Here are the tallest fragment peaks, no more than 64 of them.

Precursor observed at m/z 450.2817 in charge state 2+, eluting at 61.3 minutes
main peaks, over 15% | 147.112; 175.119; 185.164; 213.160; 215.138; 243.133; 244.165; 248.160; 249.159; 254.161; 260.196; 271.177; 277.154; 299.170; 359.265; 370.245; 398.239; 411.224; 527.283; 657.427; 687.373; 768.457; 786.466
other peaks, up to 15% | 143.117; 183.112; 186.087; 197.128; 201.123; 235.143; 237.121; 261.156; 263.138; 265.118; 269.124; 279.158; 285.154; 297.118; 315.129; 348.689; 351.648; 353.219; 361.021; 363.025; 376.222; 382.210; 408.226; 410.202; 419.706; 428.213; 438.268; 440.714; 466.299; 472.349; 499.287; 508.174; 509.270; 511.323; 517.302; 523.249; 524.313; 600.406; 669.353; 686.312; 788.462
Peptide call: IEGGALVLK
Chance of being right: 99%
Modified residues: none; Calculated mass: 898.5488 Da; Mass error: +0.1 ppm; Explained intensity: 53%; Bonds covered: 7 of 8; Protein match: TEN1 subunit of CST complex (Ten1, A0ABK0LG84); Position in protein: 81-89; Taxon: Rattus norvegicus
What each peak is: 657.427 (y7), 215.138 (a2), 786.466 (y8), 185.164 (internal-LV-28), 299.170 (internal-GGAL), 147.112 (y1), 260.196 (y2), 243.133 (b2), 359.265 (y3), 213.160 (internal-LV), 768.457 (y8-18), 428.213 (b5), 186.087 (internal-GGA), 410.202 (b5-18), 472.349 (y4), 315.129 (internal-EGGA), 600.406 (y6)

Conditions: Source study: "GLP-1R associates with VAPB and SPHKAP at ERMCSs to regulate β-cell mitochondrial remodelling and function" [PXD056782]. This sample is of Rattus norvegicus origin. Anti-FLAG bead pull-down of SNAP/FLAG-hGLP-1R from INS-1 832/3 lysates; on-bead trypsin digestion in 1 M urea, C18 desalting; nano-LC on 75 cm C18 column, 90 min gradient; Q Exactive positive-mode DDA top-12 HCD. Peptides were generated by digestion with trypsin. Setup: Q Exactive, HCD.